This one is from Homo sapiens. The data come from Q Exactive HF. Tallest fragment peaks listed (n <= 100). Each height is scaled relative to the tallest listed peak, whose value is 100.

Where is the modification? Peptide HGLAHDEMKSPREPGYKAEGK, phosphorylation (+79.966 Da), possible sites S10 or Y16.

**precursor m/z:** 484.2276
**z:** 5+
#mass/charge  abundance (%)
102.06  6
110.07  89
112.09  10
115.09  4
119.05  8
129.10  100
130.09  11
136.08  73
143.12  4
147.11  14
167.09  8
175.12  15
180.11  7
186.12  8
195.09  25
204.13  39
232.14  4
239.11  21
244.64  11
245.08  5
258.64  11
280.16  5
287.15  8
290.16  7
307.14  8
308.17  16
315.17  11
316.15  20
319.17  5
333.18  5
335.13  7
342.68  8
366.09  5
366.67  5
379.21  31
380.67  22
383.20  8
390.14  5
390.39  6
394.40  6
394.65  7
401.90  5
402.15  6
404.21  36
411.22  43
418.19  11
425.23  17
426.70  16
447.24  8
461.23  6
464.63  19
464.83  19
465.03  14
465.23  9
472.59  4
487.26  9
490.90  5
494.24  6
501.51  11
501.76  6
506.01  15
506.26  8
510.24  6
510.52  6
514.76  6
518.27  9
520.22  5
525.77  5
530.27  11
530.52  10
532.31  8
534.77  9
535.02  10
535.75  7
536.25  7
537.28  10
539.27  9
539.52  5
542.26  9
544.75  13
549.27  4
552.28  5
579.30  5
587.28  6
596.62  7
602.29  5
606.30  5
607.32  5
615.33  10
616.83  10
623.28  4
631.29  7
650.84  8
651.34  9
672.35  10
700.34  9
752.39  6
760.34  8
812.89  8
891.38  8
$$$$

With the modification at S10, the peptide reads HGLAHDEMKS[Phospho]PREPGYKAEGK. y(11)+++ at 411.22, y(8)++ at 425.23 and y(7) at 752.39: consistent with S10, not with Y16.

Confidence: 0.99
Matched peaks: y(1) (147.11), y(2) (204.13), y(3) (333.18), y(3)++ (167.09), y(4) (404.21), y(5) (532.31), y(7) (752.39), y(8)++ (425.23), y(11)+++ (411.22), b(2) (195.09), b(3) (308.17), b(4) (379.21), b(5)++ (258.64), b(6) (631.29), b(6)++ (316.15), b(7) (760.34), b(7)++ (380.67), b(8) (891.38), b(9)++ (510.24), y(1)-H2O (129.10), y(1)-NH3 (130.09), y(2)-H2O (186.12), y(3)-H2O (315.17), y(11)-H2O++ (607.32), y(12)-H3PO4++ (650.84), b(3)-H2O (290.16), b(10)-H3PO4++ (544.75), b(15)-H3PO4++ (812.89), precursor-H3PO4^5 (464.63), int DE (245.08), int PRE (383.20), int PREPG (537.28), int PREPGY (700.34), immonium E (102.06), immonium H (110.07), immonium R-NH3 (112.09), immonium Y (136.08), precursor-H3PO4^5 isotope (464.83), precursor-H3PO4^5 2nd isotope (465.03), precursor-H3PO4^5 3rd isotope (465.23), y(12)-H3PO4++ isotope (651.34)